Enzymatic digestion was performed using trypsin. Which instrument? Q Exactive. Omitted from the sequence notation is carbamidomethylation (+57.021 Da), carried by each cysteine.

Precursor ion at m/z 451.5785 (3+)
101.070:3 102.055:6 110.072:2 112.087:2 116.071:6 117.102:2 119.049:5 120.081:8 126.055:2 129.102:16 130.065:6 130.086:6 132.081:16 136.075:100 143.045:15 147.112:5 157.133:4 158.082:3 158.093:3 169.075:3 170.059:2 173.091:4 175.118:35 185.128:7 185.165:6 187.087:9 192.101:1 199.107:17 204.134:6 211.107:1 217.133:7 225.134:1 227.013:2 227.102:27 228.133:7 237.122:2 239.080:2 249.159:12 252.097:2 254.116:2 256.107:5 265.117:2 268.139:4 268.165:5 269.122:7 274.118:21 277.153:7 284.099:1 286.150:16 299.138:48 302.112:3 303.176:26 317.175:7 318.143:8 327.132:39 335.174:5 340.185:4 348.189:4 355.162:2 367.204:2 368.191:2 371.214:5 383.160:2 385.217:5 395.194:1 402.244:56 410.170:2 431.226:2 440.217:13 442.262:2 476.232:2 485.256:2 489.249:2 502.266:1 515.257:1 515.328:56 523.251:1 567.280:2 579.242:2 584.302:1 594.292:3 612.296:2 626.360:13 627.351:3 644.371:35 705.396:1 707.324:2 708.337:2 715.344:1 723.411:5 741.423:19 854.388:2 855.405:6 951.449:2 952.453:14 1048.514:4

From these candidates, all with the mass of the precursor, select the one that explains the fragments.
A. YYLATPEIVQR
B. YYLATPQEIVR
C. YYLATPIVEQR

YYLATPEIVQR, listed as A. Matched b and y ions stand at 10 for A, 7 for B and 8 for C.

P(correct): 0.99
Identified fragments:
101.070 → immonium Q
102.055 → immonium E
112.087 → immonium R-NH3
136.075 → immonium Y
157.133 → internal LA-CO
158.093 → y1-NH3
173.091 → internal AT
175.118 → y1
185.128 → internal LA
199.107 → internal TP
227.102 → internal PE
228.133 → internal VQ
249.159 → internal YL-CO
277.153 → internal YL
286.150 → y2-NH3
299.138 → a2
303.176 → y2
327.132 → b2
340.185 → internal PEI
348.189 → internal YLA
371.214 → y6++
385.217 → y3-NH3
402.244 → y3
440.217 → b3
515.328 → y4
584.302 → a5
594.292 → b5-H2O
612.296 → b5
626.360 → y5-H2O
644.371 → y5
723.411 → y6-H2O
741.423 → y6